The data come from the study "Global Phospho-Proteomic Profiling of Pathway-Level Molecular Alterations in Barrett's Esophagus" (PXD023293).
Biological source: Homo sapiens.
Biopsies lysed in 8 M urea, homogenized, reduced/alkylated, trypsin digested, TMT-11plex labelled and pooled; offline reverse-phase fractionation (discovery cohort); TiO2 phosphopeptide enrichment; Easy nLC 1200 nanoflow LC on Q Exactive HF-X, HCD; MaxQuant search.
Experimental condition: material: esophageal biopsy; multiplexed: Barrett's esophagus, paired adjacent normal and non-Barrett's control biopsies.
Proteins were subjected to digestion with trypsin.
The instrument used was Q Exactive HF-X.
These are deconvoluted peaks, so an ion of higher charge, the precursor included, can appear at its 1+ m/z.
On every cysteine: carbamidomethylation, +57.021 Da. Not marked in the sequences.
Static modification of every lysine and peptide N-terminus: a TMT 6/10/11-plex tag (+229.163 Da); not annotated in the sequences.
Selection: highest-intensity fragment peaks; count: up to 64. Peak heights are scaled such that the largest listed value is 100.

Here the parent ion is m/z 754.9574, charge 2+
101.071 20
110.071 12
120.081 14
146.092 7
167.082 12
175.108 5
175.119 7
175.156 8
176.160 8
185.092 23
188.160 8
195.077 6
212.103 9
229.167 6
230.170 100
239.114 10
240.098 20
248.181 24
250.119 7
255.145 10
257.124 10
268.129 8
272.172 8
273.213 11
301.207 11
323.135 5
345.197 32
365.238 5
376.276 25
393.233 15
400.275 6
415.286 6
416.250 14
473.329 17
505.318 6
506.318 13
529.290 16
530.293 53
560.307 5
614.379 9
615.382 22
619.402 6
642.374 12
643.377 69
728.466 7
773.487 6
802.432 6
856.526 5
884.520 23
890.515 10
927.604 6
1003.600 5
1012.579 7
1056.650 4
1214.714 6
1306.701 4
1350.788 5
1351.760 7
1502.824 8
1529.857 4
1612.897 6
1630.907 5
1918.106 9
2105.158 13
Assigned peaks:
| m/z | ion |
|---|---|
| 230.170 | intact tag |
| 365.238 | a1 |
| 376.276 | y1 |
| 393.233 | b1 |
| 505.318 | y2 |
| 506.318 | b2 |
| 619.402 | b3 |
| 890.515 | y6 |
| 1003.600 | y7 |
Candidate: YLITGNLEK, probability 70%
Observed mass: 1507.900 Da